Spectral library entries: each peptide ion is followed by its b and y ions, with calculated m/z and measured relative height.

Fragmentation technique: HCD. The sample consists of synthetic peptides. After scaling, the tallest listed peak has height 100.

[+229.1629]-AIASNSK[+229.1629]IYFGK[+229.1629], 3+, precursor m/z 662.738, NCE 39
• 301.207 100 (b1)
• 376.276 28 (y1)
• 414.291 62 (b2)
• 433.297 65 (y2)
• 485.328 38 (b3)
• 565.850 93 (b7^2+)
• 572.361 20 (b4)
• 580.366 63 (y3)
• 607.389 9 (y6^2+)
• 622.392 45 (b8^2+)
• 650.905 14 (y7^2+)
• 686.403 19 (b5)
• 703.924 35 (b9^2+)
• 707.927 10 (y8^2+)
• 743.429 78 (y4)
• 751.443 23 (y9^2+)
• 773.435 14 (b6)
• 777.458 14 (b10^2+)
• 786.961 44 (y10^2+)
• 805.969 7 (b11^2+)
• 843.503 31 (y11^2+)
• 856.513 34 (y5)
• 1243.777 2 (b8)
• 1414.846 3 (y8)

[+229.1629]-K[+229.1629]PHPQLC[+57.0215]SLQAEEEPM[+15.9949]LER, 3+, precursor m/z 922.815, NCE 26
• 175.119 29 (y1)
• 294.218 15 (b1^2+)
• 304.162 5 (y2)
• 342.744 2 (b2^2+)
• 411.274 80 (b3^2+)
• 417.246 6 (y3)
• 459.800 11 (b4^2+)
• 523.829 99 (b5^2+)
• 564.281 1 (y4)
• 580.371 42 (b6^2+)
• 587.428 92 (b1)
• 660.387 33 (b7^2+)
• 661.334 25 (y5)
• 684.481 5 (b2)
• 703.903 30 (b8^2+)
• 760.445 27 (b9^2+)
• 790.376 8 (y6)
• 821.540 100 (b3)
• 824.474 52 (b10^2+)
• 859.992 23 (b11^2+)
• 919.419 10 (y7)
• 924.514 18 (b12^2+)
• 973.453 6 (y16^2+)
• 989.035 17 (b13^2+)
• 1046.651 5 (b5)
• 1048.462 13 (y8)
• 1053.556 23 (b14^2+)
• 1090.509 4 (y18^2+)
• 1102.083 2 (b15^2+)
• 1119.499 20 (y9)
• 1247.557 13 (y10)
• 1296.664 19 (b18^2+)
• 1319.766 1 (b7)
• 1360.641 7 (y11)
• 1447.673 7 (y12)
• 1607.704 7 (y13)
• 1720.788 3 (y14)
• 1945.899 2 (y16)

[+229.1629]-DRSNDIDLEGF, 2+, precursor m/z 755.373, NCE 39
• 166.086 32 (y1)
• 223.108 14 (y2)
• 345.197 7 (b1)
• 409.204 91 (b5^2+)
• 465.746 6 (b6^2+)
• 501.298 2 (b2)
• 523.259 100 (b7^2+)
• 579.801 6 (b8^2+)
• 644.323 5 (b9^2+)
• 672.833 2 (b10^2+)
• 702.373 1 (b4)
• 817.400 9 (b5)
• 930.484 1 (b6)
• 1045.511 11 (b7)

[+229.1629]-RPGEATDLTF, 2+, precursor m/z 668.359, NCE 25
• 166.086 6 (y1)
• 267.134 16 (y2)
• 370.716 1 (b5^2+)
• 386.271 8 (b1)
• 421.240 3 (b6^2+)
• 478.754 100 (b7^2+)
• 535.296 31 (b8^2+)
• 585.819 70 (b9^2+)
• 950.447 3 (y9)
• 956.500 4 (b7)
• 1069.584 5 (b8)
• 1170.632 1 (b9)

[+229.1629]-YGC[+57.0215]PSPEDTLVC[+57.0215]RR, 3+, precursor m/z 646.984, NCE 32
• 175.119 20 (y1)
• 402.729 100 (y6^2+)
• 460.243 20 (y7^2+)
• 573.290 20 (y9^2+)
• 610.286 40 (b3)
• 665.333 10 (y11^2+)
• 773.859 10 (y13^2+)
• 794.370 30 (b5)
• 882.916 20 (b13^2+)
• 1135.493 40 (b8)

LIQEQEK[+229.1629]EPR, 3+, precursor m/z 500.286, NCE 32
• 175.119 10 (y1)
• 227.175 8 (b2)
• 272.172 24 (y2)
• 401.214 7 (y3)
• 444.261 4 (y5^2+)
• 508.290 11 (y6^2+)
• 572.812 26 (y7^2+)
• 636.841 100 (y8^2+)
• 693.383 16 (y9^2+)

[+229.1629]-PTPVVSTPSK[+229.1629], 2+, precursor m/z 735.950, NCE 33
• 327.223 3 (b1)
• 376.276 22 (y1)
• 428.271 100 (b2)
• 463.308 4 (y2)
• 522.319 2 (y8^2+)
• 560.361 85 (y3)
• 624.392 31 (b4)
• 661.408 22 (y4)
• 723.460 35 (b5)
• 748.440 56 (y5)
• 810.492 15 (b6)
• 847.509 24 (y6)
• 911.540 19 (b7)
• 946.577 5 (y7)
• 1043.630 55 (y8)
• 1095.625 2 (b9)
• 1144.677 7 (y9)

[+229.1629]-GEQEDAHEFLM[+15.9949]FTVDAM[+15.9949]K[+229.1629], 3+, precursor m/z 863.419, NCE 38
• 287.192 2 (b1)
• 376.276 23 (y1)
• 416.234 5 (b2)
• 498.733 54 (b7^2+)
• 523.311 3 (y2)
• 544.293 5 (b3)
• 563.254 100 (b8^2+)
• 594.348 9 (y3)
• 636.788 45 (b9^2+)
• 673.335 6 (b4)
• 693.330 13 (b10^2+)
• 709.375 9 (y4)
• 766.848 8 (b11^2+)
• 788.362 48 (b5)
• 808.444 5 (y5)
• 840.382 1 (b12^2+)
• 859.399 51 (b6)
• 909.491 5 (y6)
• 996.458 7 (b7)
• 1056.560 3 (y7)
• 1125.501 5 (b8)
• 1272.569 2 (b9)
• 1385.653 2 (b10)

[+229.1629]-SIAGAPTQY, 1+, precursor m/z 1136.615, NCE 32
• 310.140 5 (y2)
• 317.202 18 (b1)
• 411.187 2 (y3)
• 430.286 28 (b2)
• 501.323 34 (b3)
• 508.240 17 (y4)
• 558.345 79 (b4)
• 579.277 3 (y5)
• 629.382 100 (b5)
• 707.336 1 (y7)
• 726.435 4 (b6)
• 827.482 9 (b7)
• 955.541 10 (b8)

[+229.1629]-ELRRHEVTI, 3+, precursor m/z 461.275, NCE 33
• 132.102 25 (y1)
• 233.150 44 (y2)
• 314.703 5 (b3^2+)
• 332.218 2 (y3)
• 359.213 60 (b1)
• 392.753 22 (b4^2+)
• 455.764 29 (y7^2+)
• 512.307 100 (y8^2+)
• 525.804 19 (b6^2+)
• 575.338 7 (b7^2+)
• 598.320 8 (y5)
• 625.862 4 (b8^2+)
• 754.421 4 (y6)

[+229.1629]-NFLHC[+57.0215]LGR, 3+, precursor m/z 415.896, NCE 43
• 175.119 17 (y1)
• 232.140 10 (y2)
• 321.661 4 (y5^2+)
• 344.213 100 (b1)
• 345.224 24 (y3)
• 371.216 1 (b4^2+)
• 491.282 60 (b2)
• 505.255 31 (y4)
• 604.366 13 (b3)
• 642.314 9 (y5)
• 755.398 1 (y6)

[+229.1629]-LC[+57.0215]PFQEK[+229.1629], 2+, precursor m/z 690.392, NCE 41
• 343.254 97 (b1)
• 376.276 66 (y1)
• 439.253 2 (y5^2+)
• 503.285 100 (b2)
• 505.318 48 (y2)
• 600.338 5 (b3)
• 633.377 45 (y3)
• 747.406 18 (b4)
• 780.445 27 (y4)
• 875.465 20 (b5)
• 877.498 100 (y5)
• 1004.507 16 (b6)
• 1037.529 40 (y6)